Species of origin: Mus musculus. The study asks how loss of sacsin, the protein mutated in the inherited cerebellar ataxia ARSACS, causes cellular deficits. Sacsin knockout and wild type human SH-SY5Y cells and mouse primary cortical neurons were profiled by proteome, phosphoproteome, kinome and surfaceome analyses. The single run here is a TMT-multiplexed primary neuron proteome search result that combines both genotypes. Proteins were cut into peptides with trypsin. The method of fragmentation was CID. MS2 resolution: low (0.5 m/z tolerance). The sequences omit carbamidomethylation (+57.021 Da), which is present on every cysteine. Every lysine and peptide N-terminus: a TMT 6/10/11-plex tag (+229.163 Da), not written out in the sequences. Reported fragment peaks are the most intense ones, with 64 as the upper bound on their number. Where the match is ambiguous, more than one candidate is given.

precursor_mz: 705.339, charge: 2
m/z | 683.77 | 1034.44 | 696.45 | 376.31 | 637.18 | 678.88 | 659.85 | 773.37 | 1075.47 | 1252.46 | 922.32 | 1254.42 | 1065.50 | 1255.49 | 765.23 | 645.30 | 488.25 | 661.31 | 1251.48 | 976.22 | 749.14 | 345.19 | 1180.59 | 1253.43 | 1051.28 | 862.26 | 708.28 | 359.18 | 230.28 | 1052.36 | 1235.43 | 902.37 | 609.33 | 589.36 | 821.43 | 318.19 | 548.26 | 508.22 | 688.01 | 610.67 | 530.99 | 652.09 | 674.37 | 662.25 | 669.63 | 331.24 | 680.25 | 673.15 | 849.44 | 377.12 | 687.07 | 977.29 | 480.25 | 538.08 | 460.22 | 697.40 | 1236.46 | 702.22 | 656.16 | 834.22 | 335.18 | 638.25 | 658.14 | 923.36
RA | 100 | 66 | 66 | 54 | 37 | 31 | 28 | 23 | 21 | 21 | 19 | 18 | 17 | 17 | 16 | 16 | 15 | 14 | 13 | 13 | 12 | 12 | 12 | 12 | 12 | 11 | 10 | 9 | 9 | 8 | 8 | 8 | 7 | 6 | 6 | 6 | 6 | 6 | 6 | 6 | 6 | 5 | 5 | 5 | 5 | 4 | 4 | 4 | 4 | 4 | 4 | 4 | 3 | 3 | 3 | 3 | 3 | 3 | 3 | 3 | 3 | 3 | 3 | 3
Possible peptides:
#1 EETCINVCR	confident, 99%
PTMs: only the fixed ones | Monoisotopic mass: 1408.6642 Da | Bond coverage: 8 of 8 | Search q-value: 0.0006 | Protein: Kalirin (Kalrn, A2CG49) | Species: Mus musculus | Residues the ladder does not order: none
Annotated peaks: y2 (335.18) | b1 (359.18) | a2 (460.22) | b2 (488.25) | y4 (548.26) | b3 (589.36) | y5 (661.31) | y5 13C (662.25) | parent-H2O(2+) (696.45) | b4 (749.14) | y6 (821.43) | b5 (862.26) | y7 (922.32) | y7 13C (923.36) | b6 (976.22) | b6 13C (977.29) | y8-NH3 (1034.44) | y8 (1051.28) | y8 13C (1052.36) | b7 (1075.47) | b8 (1235.43) | b8 13C (1236.46)